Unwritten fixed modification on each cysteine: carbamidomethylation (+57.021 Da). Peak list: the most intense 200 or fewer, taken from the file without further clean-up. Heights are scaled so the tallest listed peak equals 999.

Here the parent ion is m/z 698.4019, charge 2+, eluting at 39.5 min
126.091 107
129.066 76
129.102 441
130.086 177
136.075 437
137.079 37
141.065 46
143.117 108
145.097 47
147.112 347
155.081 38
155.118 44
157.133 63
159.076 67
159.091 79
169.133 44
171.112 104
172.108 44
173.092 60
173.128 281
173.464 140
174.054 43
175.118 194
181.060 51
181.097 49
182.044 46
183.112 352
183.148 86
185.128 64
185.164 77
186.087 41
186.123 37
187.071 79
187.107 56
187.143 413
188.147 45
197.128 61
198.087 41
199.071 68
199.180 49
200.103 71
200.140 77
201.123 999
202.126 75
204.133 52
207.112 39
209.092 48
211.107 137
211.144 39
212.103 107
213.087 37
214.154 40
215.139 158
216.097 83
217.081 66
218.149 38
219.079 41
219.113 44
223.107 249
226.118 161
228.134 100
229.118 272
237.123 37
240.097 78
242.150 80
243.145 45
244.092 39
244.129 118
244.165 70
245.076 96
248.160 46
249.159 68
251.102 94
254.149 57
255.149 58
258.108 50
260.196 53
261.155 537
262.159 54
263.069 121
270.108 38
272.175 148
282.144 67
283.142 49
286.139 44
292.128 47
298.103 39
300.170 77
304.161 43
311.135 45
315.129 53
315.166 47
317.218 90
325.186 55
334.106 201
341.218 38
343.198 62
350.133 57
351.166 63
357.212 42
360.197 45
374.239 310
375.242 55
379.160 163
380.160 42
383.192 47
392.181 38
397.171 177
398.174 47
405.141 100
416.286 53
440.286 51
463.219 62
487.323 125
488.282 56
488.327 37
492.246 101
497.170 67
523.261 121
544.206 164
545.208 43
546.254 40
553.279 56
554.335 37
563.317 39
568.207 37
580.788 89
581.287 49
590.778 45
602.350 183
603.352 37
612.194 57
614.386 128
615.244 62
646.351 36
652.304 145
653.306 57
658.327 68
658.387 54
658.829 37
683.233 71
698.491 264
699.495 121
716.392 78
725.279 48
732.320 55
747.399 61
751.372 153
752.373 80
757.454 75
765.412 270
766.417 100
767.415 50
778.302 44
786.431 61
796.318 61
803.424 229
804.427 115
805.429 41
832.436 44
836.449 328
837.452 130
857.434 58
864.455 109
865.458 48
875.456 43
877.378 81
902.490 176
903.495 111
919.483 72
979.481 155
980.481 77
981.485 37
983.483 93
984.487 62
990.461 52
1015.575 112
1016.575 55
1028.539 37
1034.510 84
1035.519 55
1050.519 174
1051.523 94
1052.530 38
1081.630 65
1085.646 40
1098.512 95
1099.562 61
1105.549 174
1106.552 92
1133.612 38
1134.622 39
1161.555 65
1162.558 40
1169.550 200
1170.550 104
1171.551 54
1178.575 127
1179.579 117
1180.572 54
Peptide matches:
  TVNPNIVAVNLNK, probability 0.99
PTMs: none | Chemical formula: C61H106N18O19 | Calculated monoisotopic mass: 1394.7882 Da | Precursor error: +0.8 ppm | Share of listed intensity explained: 22% | Backbone bonds with an ion: 8 of 12 | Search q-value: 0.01 | Residues whose order the peaks leave open: T1-V2, P4-I6, A8-V9
Assignments:
mz,ion
147.112,y1
261.155,y2
374.239,y3
488.282,y4
658.387,y6
757.454,y7
1081.630,y10
201.123,b2
315.166,b3
129.102,y1-H2O
130.086,y1-NH3
243.145,y2-H2O
244.129,y2-NH3
357.212,y3-NH3
183.112,b2-H2O
173.128,a2
325.186,internal PNI
202.126,b2 isotope
262.159,y2 isotope
375.242,y3 isotope
Another precursor seems to contribute: EVADM(ox)AYDIINK/2 at m/z 699.33, with b2 229.118, y4 487.323, y5 602.350, y6 765.412, b7 796.318, y7 836.449, y8 983.483, y9 1098.512, y10 1169.550

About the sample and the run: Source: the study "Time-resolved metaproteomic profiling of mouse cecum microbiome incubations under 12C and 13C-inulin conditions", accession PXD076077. The digestion used trypsin. Acquired on Orbitrap Fusion with HCD.